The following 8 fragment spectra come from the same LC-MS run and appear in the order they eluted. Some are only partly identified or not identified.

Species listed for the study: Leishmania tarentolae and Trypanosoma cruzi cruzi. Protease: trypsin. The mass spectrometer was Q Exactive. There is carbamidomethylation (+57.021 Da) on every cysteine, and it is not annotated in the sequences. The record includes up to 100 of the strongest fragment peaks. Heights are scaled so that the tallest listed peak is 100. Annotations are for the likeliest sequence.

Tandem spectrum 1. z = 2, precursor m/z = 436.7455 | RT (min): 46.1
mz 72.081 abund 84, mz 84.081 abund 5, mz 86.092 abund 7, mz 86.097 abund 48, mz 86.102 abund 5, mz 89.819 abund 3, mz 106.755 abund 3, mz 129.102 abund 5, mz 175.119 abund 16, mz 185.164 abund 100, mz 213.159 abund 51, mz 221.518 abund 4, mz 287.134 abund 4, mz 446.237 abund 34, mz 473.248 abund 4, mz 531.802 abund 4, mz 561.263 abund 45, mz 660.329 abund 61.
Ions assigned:
mz,ion
175.119,y(1)
446.237,y(4)
561.263,y(5)
660.329,y(6)
213.159,b(2)
287.134,y(2)-NH3
185.164,a(2)
72.081,imm V
86.097,imm L/I
Call: VLVDAAER (confidence 85%); alternatively other (confidence 15%)
PTMs: none
Mass error: +0.1 ppm
Neutral mass: 871.476 Da

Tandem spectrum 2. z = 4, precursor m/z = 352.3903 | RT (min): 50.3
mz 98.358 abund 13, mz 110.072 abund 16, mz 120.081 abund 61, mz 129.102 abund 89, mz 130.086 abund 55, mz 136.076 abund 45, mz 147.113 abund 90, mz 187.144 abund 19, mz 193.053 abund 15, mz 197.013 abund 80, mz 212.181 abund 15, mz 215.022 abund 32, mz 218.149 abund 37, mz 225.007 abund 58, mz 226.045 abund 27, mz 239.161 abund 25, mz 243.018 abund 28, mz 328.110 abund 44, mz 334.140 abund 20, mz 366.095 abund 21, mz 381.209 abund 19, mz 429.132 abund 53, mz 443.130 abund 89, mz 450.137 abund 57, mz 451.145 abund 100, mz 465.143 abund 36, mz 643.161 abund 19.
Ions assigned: none
Call: no peptide assigned
Neutral mass: 1405.532 Da

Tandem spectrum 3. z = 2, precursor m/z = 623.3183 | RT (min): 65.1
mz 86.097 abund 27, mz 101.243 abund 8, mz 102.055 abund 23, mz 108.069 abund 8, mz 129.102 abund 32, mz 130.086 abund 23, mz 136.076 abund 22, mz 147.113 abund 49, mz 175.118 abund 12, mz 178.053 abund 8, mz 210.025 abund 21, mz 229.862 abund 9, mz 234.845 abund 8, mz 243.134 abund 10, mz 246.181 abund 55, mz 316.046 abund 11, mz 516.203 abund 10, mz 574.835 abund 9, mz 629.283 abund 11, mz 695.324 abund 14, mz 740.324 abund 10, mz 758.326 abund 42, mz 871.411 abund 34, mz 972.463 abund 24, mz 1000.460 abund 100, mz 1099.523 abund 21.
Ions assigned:
mz,ion
147.113,y(1)
246.181,y(2)
516.203,b(4)
629.283,b(5)
758.326,b(6)
871.411,b(7)
1000.460,b(8)
1099.523,b(9)
129.102,y(1)-H2O
130.086,y(1)-NH3
740.324,b(6)-H2O
102.055,a(1)
972.463,a(8)
243.134,int LE
86.097,imm L/I
Call: ERDDLELEVK (confidence 95%)
PTMs: none
Mass error: -2.2 ppm
Neutral mass: 1244.622 Da

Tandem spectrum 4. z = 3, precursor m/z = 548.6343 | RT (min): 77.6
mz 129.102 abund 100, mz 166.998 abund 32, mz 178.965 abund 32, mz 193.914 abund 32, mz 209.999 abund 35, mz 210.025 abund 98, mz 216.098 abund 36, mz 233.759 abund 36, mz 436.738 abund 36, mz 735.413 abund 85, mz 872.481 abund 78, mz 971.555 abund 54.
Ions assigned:
mz,ion
735.413,y(6)
872.481,y(7)
436.738,y(7)++
971.555,y(8)
216.098,b(2)
Call: TNKDTLVHYNLGIR (confidence 90%)
PTMs: none
Mass error: +1.2 ppm
Neutral mass: 1642.881 Da

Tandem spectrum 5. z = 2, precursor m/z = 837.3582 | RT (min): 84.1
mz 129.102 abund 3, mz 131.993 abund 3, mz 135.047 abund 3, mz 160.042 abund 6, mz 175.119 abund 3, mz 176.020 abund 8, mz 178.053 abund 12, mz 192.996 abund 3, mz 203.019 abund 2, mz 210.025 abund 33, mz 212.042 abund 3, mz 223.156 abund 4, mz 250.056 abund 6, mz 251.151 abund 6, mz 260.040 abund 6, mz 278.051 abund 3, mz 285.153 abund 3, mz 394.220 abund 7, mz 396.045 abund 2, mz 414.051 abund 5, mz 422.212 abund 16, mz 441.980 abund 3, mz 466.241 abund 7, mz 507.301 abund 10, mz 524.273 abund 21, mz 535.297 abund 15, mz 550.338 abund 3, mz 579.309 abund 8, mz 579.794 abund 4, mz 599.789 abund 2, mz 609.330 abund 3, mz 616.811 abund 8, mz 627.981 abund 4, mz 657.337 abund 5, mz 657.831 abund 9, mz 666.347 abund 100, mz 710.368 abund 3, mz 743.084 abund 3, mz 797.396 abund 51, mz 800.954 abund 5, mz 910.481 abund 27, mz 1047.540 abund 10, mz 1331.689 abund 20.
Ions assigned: none
Call: no peptide assigned
Neutral mass: 1672.702 Da

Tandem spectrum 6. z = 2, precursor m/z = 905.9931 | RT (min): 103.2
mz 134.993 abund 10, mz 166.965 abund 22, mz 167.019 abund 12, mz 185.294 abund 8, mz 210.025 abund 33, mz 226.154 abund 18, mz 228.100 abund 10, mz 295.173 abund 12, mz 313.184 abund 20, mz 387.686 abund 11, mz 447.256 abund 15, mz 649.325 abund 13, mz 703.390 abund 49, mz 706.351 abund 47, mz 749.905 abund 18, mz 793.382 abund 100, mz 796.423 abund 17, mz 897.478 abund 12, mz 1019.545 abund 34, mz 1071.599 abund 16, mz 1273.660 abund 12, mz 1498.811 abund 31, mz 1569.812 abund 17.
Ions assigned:
mz,ion
703.390,y(6)
1071.599,y(10)
1273.660,y(12)
1498.811,y(14)
749.905,y(14)++
1569.812,y(15)
313.184,b(3)
295.173,b(3)-H2O
897.478,precursor-NH3++
Call: QLAPKDSPTGIPGFNRI (confidence 90%)
PTMs: none
Mass error: -1.2 ppm
Neutral mass: 1809.972 Da

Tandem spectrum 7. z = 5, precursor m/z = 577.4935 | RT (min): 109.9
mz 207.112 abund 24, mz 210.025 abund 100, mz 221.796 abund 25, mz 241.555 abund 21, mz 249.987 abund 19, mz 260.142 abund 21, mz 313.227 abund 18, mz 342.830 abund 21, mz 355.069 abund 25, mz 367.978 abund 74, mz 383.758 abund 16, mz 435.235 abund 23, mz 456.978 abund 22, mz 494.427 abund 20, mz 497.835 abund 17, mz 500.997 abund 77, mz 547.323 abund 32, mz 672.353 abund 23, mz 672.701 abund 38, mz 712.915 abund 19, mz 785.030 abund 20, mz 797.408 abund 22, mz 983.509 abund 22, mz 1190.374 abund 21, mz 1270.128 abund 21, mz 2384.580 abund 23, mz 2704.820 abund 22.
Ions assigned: none
Call: unassigned
Neutral mass: 2882.431 Da

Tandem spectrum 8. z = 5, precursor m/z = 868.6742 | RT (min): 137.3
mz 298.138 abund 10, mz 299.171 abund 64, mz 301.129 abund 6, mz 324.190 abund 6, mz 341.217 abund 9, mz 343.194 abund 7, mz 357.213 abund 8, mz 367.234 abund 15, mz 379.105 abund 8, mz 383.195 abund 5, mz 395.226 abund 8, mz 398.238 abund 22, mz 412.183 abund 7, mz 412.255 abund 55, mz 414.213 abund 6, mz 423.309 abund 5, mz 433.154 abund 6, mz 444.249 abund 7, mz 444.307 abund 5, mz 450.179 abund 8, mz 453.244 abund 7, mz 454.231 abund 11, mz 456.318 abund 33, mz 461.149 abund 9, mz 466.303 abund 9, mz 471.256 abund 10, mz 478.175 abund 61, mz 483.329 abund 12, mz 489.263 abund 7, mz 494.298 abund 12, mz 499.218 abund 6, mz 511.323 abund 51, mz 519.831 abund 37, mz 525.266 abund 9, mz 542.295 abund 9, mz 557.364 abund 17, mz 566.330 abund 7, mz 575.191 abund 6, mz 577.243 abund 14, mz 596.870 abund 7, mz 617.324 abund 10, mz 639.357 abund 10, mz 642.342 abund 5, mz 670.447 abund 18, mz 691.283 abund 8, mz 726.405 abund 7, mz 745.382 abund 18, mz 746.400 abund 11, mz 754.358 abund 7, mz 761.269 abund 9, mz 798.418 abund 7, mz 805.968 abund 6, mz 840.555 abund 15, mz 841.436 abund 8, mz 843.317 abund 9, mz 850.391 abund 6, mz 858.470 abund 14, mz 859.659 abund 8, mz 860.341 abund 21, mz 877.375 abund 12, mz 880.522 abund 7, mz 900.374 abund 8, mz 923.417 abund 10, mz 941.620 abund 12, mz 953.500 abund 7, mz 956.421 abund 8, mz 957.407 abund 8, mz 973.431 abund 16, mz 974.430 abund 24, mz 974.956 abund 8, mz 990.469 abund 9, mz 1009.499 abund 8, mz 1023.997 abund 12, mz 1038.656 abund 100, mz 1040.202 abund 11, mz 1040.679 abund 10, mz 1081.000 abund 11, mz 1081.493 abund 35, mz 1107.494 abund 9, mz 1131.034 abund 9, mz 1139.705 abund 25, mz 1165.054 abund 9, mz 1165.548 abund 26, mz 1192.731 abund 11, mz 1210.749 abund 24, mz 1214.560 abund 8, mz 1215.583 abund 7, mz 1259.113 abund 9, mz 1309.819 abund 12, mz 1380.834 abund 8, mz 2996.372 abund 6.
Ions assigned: none
Call: unassigned
Neutral mass: 4338.335 Da